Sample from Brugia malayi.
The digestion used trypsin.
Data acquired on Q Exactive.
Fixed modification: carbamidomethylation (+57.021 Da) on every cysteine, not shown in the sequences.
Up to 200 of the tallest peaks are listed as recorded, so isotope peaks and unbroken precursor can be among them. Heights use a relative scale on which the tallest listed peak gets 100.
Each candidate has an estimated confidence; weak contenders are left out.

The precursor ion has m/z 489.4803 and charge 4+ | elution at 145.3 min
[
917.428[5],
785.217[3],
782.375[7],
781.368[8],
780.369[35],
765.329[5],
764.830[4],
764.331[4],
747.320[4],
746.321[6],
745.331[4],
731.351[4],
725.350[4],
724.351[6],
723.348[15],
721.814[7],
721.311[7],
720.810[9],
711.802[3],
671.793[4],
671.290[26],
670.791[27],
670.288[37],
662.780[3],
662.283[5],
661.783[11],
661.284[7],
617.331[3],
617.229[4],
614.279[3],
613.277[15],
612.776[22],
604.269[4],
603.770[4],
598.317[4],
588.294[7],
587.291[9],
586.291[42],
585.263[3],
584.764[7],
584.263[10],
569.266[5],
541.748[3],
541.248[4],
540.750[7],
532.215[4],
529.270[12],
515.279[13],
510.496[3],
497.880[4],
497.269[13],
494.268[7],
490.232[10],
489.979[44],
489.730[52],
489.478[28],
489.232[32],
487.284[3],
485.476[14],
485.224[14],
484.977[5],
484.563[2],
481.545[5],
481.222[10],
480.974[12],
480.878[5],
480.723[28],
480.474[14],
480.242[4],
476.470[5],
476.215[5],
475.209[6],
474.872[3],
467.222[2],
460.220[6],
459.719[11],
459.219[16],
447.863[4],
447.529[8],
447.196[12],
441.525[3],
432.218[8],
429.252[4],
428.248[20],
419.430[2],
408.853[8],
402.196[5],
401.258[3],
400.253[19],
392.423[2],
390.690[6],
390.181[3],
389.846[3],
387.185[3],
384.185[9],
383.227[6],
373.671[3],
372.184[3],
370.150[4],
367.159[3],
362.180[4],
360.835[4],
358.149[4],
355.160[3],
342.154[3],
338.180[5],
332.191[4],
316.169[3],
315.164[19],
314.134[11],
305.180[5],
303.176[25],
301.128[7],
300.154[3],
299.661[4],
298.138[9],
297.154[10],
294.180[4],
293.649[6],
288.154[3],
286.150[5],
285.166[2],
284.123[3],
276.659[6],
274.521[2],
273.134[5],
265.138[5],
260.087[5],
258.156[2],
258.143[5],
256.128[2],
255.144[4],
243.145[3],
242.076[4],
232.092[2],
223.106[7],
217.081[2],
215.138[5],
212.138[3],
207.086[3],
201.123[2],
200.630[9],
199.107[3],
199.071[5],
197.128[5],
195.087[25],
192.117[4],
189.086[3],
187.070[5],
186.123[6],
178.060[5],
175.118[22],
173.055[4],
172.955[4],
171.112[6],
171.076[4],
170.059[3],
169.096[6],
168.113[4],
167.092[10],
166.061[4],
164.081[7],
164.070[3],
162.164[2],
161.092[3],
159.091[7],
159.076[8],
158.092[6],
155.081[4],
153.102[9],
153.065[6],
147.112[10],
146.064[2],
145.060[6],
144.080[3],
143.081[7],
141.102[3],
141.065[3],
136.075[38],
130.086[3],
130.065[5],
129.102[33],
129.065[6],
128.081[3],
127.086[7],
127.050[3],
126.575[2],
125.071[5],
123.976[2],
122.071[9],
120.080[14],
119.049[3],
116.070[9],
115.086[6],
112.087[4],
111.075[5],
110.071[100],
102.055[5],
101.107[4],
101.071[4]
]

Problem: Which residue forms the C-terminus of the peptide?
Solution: Arginine, symbol R.

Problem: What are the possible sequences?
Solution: KGEISTN(deam)GSYHGHGPEQR
Confidence in the match: 0.99

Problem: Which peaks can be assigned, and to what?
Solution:
175.118 → y1
303.176 → y2
432.218 → y3
529.270 → y4
265.138 → y4++
586.291 → y5
293.649 → y5++
723.348 → y6
362.180 → y6++
780.369 → y7
390.690 → y7++
917.428 → y8
459.219 → y8++
540.750 → y9++
360.835 → y9+++
584.263 → y10++
389.846 → y10+++
612.776 → y11++
408.853 → y11+++
670.288 → y12++
447.196 → y12+++
720.810 → y13++
480.878 → y13+++
764.331 → y14++
186.123 → b2
315.164 → b3
428.248 → b4
515.279 → b5
258.143 → b5++
731.351 → b7
158.092 → y1-NH3
285.166 → y2-H2O
286.150 → y2-NH3
569.266 → y5-NH3
603.770 → y11-H2O++
661.284 → y12-H2O++
711.802 → y13-H2O++
168.113 → b2-H2O
169.096 → b2-NH3
297.154 → b3-H2O
298.138 → b3-NH3
497.269 → b5-H2O
598.317 → b6-H2O
299.661 → b6-H2O++
300.154 → b6-NH3++
101.107 → a1
400.253 → a4
487.284 → a5
484.977 → p-H2O++++
485.224 → p-NH3++++
489.478 → p++++
127.050 → internal GS-H2O
127.086 → internal GP-CO
145.060 → internal GS
155.081 → internal GP
159.076 → internal GE-CO
161.092 → internal ST-CO
167.092 → internal HG-CO
171.076 → internal ST-H2O
173.055 → internal N(deam)G
187.070 → internal GE
189.086 → internal ST
195.087 → internal HG
199.071 → internal TN(deam)-H2O
201.123 → internal IS
217.081 → internal TN(deam)
242.076 → internal N(deam)GS-H2O
260.087 → internal N(deam)GS
273.134 → internal YH-CO
284.123 → internal GPE
301.128 → internal YH
355.160 → internal PEQ
358.149 → internal YHG
387.185 → internal GEIS
101.071 → imm Q
102.055 → imm E
110.071 → imm H
112.087 → imm R-NH3
136.075 → imm Y
111.075 → imm H M+1
316.169 → b3 M+1
390.181 → y10+++ M+1
401.258 → a4 M+1
429.252 → b4 M+1
447.529 → y12+++ M+1
447.863 → y12+++ M+2
459.719 → y8++ M+1
460.220 → y8++ M+2
485.476 → p-NH3++++ M+1
489.730 → p++++ M+1
489.979 → p++++ M+2
490.232 → p++++ M+3
541.248 → y9++ M+1
541.748 → y9++ M+2
584.764 → y10++ M+1
585.263 → y10++ M+2
587.291 → y5 M+1
588.294 → y5 M+2
604.269 → y11-H2O++ M+1
613.277 → y11++ M+1
661.783 → y12-H2O++ M+1
662.283 → y12-H2O++ M+2
662.780 → y12-H2O++ M+3
670.791 → y12++ M+1
671.290 → y12++ M+2
671.793 → y12++ M+3
721.311 → y13++ M+1
721.814 → y13++ M+2
724.351 → y6 M+1
725.350 → y6 M+2
764.830 → y14++ M+1
765.329 → y14++ M+2
781.368 → y7 M+1
782.375 → y7 M+2